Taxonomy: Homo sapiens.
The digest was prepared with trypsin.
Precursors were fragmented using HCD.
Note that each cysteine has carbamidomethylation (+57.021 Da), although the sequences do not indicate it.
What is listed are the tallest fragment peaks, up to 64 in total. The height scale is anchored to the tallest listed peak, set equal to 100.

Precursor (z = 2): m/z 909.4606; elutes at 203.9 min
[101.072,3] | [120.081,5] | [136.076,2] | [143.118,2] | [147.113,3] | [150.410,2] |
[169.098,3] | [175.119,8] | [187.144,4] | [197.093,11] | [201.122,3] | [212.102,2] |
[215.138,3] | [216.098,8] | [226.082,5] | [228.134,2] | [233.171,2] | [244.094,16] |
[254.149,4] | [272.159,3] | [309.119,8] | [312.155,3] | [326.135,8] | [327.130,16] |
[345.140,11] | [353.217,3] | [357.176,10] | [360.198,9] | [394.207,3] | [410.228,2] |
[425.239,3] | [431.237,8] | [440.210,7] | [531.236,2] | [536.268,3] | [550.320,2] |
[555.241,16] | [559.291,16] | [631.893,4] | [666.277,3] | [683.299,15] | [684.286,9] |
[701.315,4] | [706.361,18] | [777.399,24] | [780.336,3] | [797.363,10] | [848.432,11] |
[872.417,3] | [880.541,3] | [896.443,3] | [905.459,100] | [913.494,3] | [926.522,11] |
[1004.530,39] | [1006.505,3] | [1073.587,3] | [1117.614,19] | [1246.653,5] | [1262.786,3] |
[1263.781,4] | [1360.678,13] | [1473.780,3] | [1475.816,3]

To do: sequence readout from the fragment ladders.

The precursor appears at m/z 909.4606 with charge 2+; its neutral mass is 1816.907 Da.

The y series is read from the C-terminus and starts from water plus a proton (19.018):
y1 175.119: +156.101 = R
y3 360.198: +185.079 = a gap that could be A + N, or G + Q
y4 431.237: +71.039 = A
y(n) 559.291: +128.054 = a gap that could be Q, or A + G
y(n) 706.361: +147.070 = F
y(n) 777.399: +71.038 = A
y(n) 848.432: +71.033 = A
y(n) 905.459: +57.027 = G
y(n) 1004.530: +99.071 = V
y(n) 1117.614: +113.084 = L/I
y(n) 1246.653: +129.039 = maybe E
y(n) 1360.678: +114.025 = N
y(n) 1473.780: +113.102 = L/I
Last y ion to MH+: 344.13 = an unresolved gap

b series, read from the N-terminus, starting from a proton (1.007):
b2 244.094: +243.087 = a gap that could be D + Q, or E + N, or G + W
b3 345.140: +101.046 = T
b(n) 701.315: +356.175 = an unresolved gap

Result: [243.087 Da]TLN[129.039 Da]LVGAAF[128.054 Da]A[185.079 Da]R, incomplete where a mass is shown. L stands for leucine or isoleucine, which have the same mass.

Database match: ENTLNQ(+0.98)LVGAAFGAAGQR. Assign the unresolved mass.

243.087 Da is EN, whose residues add up to 243.086.
129.039 Da is Q(+0.98), whose residues add up to 129.043.
128.054 Da is GA, whose residues add up to 128.059.
185.079 Da is GQ, whose residues add up to 185.080.
Its calculated mass is 1816.907 Da, and the precursor gives 1816.907.

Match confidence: 90%
Not ruled out: ENTLN(+0.98)QLVGAAFGAAGQR 10%
Annotation for the leading candidate:
101.072	immonium Q
120.081	immonium F
175.119	y1
187.144	int TL-28
215.138	int TL
216.098	a2
226.082	b2-18
228.134	int LN
244.094	b2
327.130	b3-18
345.140	b3
357.176	int LNQ(+0.98)
360.198	y3
431.237	y4
440.210	b4-18
555.241	b5-17
559.291	y6
683.299	b6-18
684.286	b6-17
701.315	b6
706.361	y7
777.399	y8
797.363	b7-17
848.432	y9
896.443	b8-17
905.459	y10
1004.530	y11
1117.614	y12
1246.653	y13
1360.678	y14
1473.780	y15